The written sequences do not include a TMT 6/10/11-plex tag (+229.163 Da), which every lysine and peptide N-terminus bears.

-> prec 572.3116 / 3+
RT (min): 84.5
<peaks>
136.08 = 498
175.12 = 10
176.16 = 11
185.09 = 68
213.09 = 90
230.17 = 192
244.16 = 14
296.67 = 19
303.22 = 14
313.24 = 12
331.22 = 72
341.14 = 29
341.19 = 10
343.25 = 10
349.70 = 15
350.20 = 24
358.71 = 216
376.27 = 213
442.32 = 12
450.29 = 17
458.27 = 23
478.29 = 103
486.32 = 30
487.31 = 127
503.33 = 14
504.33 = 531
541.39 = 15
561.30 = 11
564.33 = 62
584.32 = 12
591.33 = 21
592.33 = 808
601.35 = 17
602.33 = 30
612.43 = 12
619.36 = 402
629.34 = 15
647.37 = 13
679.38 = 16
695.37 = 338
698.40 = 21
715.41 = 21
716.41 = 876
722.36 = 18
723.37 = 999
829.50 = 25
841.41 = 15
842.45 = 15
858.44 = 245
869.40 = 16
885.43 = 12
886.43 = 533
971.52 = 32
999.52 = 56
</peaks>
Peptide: TFNMYIPDQK
Est. probability: 99%
Competing matches: nothing close
Modified residues: only the fixed ones; Calculated mass: 1713.9166 Da; Protein match: NADH dehydrogenase [ubiquinone] 1 alpha subcomplex assembly factor 4 (NdufAF4, Q9VH39); Position in protein: 170-179; Order not shown by the fragments: none
Assigned peaks: imm Y (136.08), PD-CO internal (185.09), PD internal (213.09), intact tag (230.17), y2-NH3++ (244.16), a1 (303.22), b1 (331.22), PDQ internal (341.14), y4-H2O++ (349.70), y4-NH3++ (350.20), y4++ (358.71), y1 (376.27), a2 (450.29), b2 (478.29), y2-H2O (486.32), y2-NH3 (487.31), y2 (504.33), a3 (564.33), b3 (592.33), y3-H2O (601.35), y3-NH3 (602.33), y3 (619.36), a4 (695.37), y4-H2O (698.40), y4 (716.41), b4 (723.37), y5 (829.50), a5 (858.44), b5-NH3 (869.40), b5 (886.43), a6 (971.52), b6 (999.52)

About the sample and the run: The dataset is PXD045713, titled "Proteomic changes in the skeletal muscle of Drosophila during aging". Sample source (organism): Drosophila melanogaster. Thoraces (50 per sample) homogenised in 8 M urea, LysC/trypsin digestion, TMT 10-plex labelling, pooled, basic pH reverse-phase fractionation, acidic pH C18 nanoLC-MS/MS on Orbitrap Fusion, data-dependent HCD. Sample conditions: run type: fraction series; strain: w1118; material: thorax (skeletal muscle), male; mixed conditions: age 1 week and 8 weeks; fraction: 3. The digest was prepared with trypsin. The instrument was Orbitrap Fusion, and the fragmentation method was HCD.